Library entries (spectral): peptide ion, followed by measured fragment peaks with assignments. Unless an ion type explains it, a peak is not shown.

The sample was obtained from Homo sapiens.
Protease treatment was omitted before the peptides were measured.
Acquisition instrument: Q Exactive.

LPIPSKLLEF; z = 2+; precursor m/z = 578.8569
166.0862 6 y1
183.1490 35 a2
185.0921 1 internal-PS
211.1440 41 b2
243.1343 1 internal-LE
277.1181 6 y2-H2O
313.1868 11 internal-PSK
324.2275 5 b3
426.2709 12 internal-IPSK
473.7828 1 y8 2+
539.3555 19 internal-PSKLL
636.4093 2 b6
649.3938 3 y5
668.3969 26 internal-PSKLLE
731.4785 2 b7-H2O
736.4248 3 y6
749.4993 3 b7
815.4664 6 y7-H2O
833.4762 100 y7
862.5724 2 b8
946.5620 15 y8
991.6132 2 b9
1043.6154 6 y9
1156.6997 3 precursor
Posterior probability: 99%

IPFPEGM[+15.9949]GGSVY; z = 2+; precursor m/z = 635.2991
136.0757 44 Imm-Y
159.1136 5 internal-SV-CO
182.0815 65 y1
183.1492 4 a2
187.1082 7 internal-SV
211.1443 9 b2
217.1325 5 internal-PF-CO
245.1284 5 internal-PF
281.1497 10 y2
358.2124 5 b3
431.1603 6 internal-PEGM[+15.9949]
471.2235 6 internal-PFPE
545.2009 4 internal-PEGM[+15.9949]GG
584.3085 7 b5
641.3269 7 b6
788.3673 40 b7
845.3867 27 b8
902.4037 31 b9
925.4407 16 b10-CH4SO
971.4279 100 b10-H2O
989.4370 61 b10
1024.5098 10 b11-CH4SO
1060.5171 6 a11
1070.4900 12 b11-H2O
1088.5151 18 b11
Posterior probability: 98%

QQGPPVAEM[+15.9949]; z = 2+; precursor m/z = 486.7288
155.0814 5 internal-GP
166.0533 100 y1
173.0919 5 internal-AE-CO
201.0871 5 internal-AE
239.1146 6 b2-H2O
240.0967 8 b2-NH3
252.1344 7 internal-GPP
277.0853 52 y2-H2O
294.1820 11 internal-PPV
295.0958 11 y2
297.1197 6 b3-NH3
351.2022 8 internal-GPPV
365.2184 9 internal-PPVA
366.1331 8 y3
394.1714 19 b4-NH3
411.2007 10 b4
494.2578 9 internal-PPVAE
589.3104 24 b6-H2O
590.2975 10 b6-NH3
607.3186 18 b6
659.3098 5 y6
660.3495 17 b7-H2O
678.3565 13 b7
789.3873 16 b8-H2O
Posterior probability: 99%

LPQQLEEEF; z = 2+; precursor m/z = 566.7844
166.0864 100 y1
183.1491 5 a2
211.1454 7 b2
277.1177 28 y2-H2O
354.1764 20 internal-PQQ
371.1939 7 internal-QLE
467.2599 36 b4
552.3522 7 a5
580.3455 14 b5
596.3029 19 internal-PQQLE
692.3643 6 b6-NH3
709.3922 18 b6
838.4224 31 b7
949.4622 6 b8-H2O
967.4641 11 b8
Posterior probability: 99%

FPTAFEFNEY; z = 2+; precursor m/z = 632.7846
120.0788 84 Imm-F
136.0763 83 Imm-Y
181.0982 11 internal-PT-H2O
182.0814 100 y1
199.1086 11 internal-PT
249.1241 8 internal-FE-CO
252.1348 11 internal-PTA-H2O
270.1440 10 internal-PTA
277.1198 18 internal-FE
293.1130 39 y2-H2O
348.1554 8 internal-AFE
389.2191 13 a4
391.1608 9 internal-EFN
399.2081 9 b4-H2O
417.2128 36 b4
536.2837 12 a5
546.2612 26 b5-H2O
564.2808 25 b5
665.3297 12 a6
675.3124 11 b6-H2O
693.3215 50 b6
812.3972 16 a7
822.3813 9 b7-H2O
840.4007 17 b7
937.4120 8 b8-NH3
954.4432 14 b8
Posterior probability: 95%